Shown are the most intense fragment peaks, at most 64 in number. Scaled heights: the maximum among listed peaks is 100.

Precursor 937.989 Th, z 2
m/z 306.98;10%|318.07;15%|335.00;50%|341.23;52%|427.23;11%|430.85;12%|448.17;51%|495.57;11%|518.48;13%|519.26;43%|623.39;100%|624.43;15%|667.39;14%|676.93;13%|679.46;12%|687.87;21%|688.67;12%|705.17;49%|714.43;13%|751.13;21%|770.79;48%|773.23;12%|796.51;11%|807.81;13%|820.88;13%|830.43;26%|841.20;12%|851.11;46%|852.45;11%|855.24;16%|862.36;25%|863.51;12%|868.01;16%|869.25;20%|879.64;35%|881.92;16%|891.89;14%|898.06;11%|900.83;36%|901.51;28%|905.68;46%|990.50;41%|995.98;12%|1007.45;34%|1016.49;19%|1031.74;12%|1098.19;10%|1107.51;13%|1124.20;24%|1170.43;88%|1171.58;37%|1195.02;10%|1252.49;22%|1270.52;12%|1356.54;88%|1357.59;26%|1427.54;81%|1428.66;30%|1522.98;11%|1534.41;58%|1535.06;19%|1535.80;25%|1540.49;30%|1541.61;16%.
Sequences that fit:
#1 [Carbamidomethyl]-NYLAWYQQKPGQPPK	0.80
#2 other	0.20
Annotation:
341.23 y3
623.39 y6
751.13 y7
879.64 y8
1007.45 y9
1170.43 y10
1356.54 y11
1427.54 y12
714.43 y12²⁺
1540.49 y13
770.79 y13²⁺
852.45 y14²⁺
335.00 b2
448.17 b3
519.26 b4
705.17 b5
1124.20 b8
1252.49 b9
1534.41 b12
862.36 y8-NH3
318.07 b2-NH3
851.11 b6-NH3
1107.51 b8-NH3
306.98 a2
624.43 y6 iso1
863.51 y8-NH3 iso1
1171.58 y10 iso1
1357.59 y11 iso1
1428.66 y12 iso1
1541.61 y13 iso1

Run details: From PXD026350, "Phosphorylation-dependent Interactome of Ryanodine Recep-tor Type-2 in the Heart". The biological source of the sample is Mus musculus. Conditions of this sample: material: heart ventricle lysate. Digestion of the proteins employed trypsin. Instrument = LTQ Orbitrap Discovery; fragmentation = CID. MS2 resolution: low (0.5 m/z tolerance).